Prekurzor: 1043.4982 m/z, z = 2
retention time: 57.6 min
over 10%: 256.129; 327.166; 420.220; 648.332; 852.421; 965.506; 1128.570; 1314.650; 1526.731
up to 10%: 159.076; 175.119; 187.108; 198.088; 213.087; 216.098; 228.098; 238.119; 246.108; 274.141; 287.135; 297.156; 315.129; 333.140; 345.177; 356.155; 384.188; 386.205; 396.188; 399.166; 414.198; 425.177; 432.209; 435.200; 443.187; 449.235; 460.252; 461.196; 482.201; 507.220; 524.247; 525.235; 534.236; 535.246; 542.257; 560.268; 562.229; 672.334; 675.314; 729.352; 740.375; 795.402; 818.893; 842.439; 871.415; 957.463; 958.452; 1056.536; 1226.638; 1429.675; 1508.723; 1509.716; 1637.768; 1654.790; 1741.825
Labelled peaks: internal SA 159.076, y1 175.119, b2 187.108, internal SQ-H2O 198.088, internal PD 213.087, internal SQ 216.098, internal SSA-H2O 228.098, internal SSA 246.108, b3-H2O 256.129, b3 274.141, internal ASQ 287.135, b4-H2O 327.166, internal SSAS 333.140, b4 345.177, internal ASQP 384.188, internal PDW 399.166, b5-H2O 414.198, y4 420.220, b5 432.209, y5 535.246, b6-H2O 542.257, b6 560.268, internal PDWY 562.229, y6 648.332, internal PDWYI 675.314, y7 795.402, y14-H2O^2 818.893, y8 852.421, y15^2 871.415, y9 965.506, y10 1128.570, y11 1314.650, y12 1429.675, y13-H2O 1508.723, y13-NH3 1509.716, y13 1526.731, y14-NH3 1637.768, y14 1654.790, y15 1741.825
Leading candidate: VSSASQPDWYIGFLDGSTR
Conf.: 99%
Molecular formula: C93H136N24O31
Mass error: +0.7 ppm
Backbone bonds with an ion: 15 of 18
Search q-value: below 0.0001
From protein: Cytochrome bc1 complex cytochrome b subunit (qcrB, Q0RFJ4)
Protein positions: 301-319
Protein's organism: Frankia alni
Neutral mass: 2084.982 Da
Order not shown by the fragments: V1-S2, G16-T18

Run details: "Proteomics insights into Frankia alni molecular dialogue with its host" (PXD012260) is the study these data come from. The sample derives from Frankia alni ACN14a. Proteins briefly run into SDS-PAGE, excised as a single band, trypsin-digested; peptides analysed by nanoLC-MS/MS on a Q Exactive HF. The sample: strain: ACN14a. Proteins were proteolysed with trypsin.